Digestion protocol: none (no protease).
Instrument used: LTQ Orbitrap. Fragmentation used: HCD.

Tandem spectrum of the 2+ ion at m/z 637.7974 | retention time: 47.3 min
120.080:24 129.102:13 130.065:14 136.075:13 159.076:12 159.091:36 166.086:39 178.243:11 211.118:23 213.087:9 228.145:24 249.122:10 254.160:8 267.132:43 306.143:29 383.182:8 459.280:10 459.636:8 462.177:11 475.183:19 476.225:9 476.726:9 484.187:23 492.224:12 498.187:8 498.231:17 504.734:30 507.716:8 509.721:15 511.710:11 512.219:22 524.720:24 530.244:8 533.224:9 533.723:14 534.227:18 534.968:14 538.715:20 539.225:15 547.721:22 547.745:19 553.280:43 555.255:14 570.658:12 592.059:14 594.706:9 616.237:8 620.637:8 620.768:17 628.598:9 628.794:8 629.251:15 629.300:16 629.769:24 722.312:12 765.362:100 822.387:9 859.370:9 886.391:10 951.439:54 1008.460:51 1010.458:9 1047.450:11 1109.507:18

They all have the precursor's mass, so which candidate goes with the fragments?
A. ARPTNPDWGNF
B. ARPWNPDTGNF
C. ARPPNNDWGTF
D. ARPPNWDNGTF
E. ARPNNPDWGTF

Selected: E, ARPNNPDWGTF. Number of matched b and y ions: 6 for A, 6 for B, 12 for C, 10 for D and 14 for E.

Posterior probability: 99%
Peak annotations: 120.08 immonium F, 159.08 int. GT, 159.09 immonium W, 166.09 y1, 211.12 b2-NH3, 213.09 int. PD, 228.15 b2, 249.12 y2-H2O, 254.16 int. RP, 267.13 y2, 306.14 y3-H2O, 383.18 b7++, 476.23 b8++, 476.73 b8++ isotope, 492.22 y4-H2O, 504.73 b9++, 553.28 b5, 555.26 b10++, 628.79 parent-H2O++, 722.31 y6, 765.36 b7, 951.44 b8, 1008.46 b9, 1047.45 y9, 1109.51 b10